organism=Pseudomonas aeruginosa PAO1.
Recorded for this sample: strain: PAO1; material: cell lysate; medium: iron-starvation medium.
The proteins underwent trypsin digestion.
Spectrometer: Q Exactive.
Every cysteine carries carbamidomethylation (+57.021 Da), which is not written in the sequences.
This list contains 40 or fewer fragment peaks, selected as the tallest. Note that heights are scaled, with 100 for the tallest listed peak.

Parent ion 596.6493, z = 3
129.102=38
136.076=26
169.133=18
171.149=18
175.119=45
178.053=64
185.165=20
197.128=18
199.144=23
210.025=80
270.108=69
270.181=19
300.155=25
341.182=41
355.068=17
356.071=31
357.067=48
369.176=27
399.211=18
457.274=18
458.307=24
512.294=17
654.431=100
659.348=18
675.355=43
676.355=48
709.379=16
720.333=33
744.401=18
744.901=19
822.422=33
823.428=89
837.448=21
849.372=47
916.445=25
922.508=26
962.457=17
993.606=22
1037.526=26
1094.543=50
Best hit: TNKIIQQIEAEQMNK (highly likely, 90%)
Modifications: none
Backbone bonds with an ion: 4 of 14
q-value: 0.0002
Organism: Pseudomonas aeruginosa
Order taken from the database: T1-I4, I5-Q7, A10-K15
Fragment ions: 720.333 = y6+ | 849.372 = y7+ | 962.457 = y8+ | 457.274 = b4+ | 129.102 = y1-H2O+